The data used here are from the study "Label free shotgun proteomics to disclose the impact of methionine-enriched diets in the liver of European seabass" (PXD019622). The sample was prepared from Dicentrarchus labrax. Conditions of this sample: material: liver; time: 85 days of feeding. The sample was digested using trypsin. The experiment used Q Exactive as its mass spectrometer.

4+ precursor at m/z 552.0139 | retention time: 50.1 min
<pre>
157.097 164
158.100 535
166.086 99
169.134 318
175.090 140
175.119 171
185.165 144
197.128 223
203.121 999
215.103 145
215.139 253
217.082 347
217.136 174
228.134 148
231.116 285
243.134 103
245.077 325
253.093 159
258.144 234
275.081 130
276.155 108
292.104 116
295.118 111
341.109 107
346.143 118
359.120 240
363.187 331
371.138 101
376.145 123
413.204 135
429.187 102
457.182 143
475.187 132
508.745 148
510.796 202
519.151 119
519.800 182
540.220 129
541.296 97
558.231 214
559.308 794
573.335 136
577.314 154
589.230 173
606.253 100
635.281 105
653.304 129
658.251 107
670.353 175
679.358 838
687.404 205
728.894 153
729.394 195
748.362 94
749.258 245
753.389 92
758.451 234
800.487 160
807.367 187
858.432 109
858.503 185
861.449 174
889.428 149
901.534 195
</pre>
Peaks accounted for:
276.16,y2 +EK
363.19,y3 +S
559.31,y5 +PV
687.40,y6 +K
800.49,y7 +I
901.53,y8 +T
519.80,y9(2+) +H
577.31,y10(2+) +D
679.36,y12(2+) +GF
728.89,y13(2+) +V
231.12,b2 +MV
346.14,b3 +D
475.19,b4 +E
589.23,b5 +N
749.26,b6 +C[Carbamidomethyl]
258.14,y2-H2O
541.30,y5-H2O
510.80,y9-H2O(2+)
670.35,y12-H2O(2+)
203.12,a2
157.10,internal VG
169.13,internal PV-CO
197.13,internal PV
215.10,internal VD
215.14,internal TI
217.08,internal SE
245.08,internal DE
253.09,internal DH
275.08,internal NC[Carbamidomethyl]
341.11,internal DEN-H2O
359.12,internal DEN
413.20,internal PVSE
457.18,internal GFDH
519.15,internal DENC[Carbamidomethyl]
729.39,y13(2+)+i
Assignment: MVDENC[Carbamidomethyl]VGFDHTIKPVSEK
ID confidence: secure, 99%
Mods: carbamidomethylation on C6
Elemental formula: C94H149N25O32S2
Theoretical neutral mass: 2204.0242 Da
Error: +1.0 ppm
Explained intensity: 67%
Bonds covered: 14 of 18
From protein: Multifunctional protein CAD (cad, A0A8C4HKD8)
Taxon: Dicentrarchus labrax
Residues whose order the peaks leave open: M1-V2, G8-F9, P15-V16, E18-K19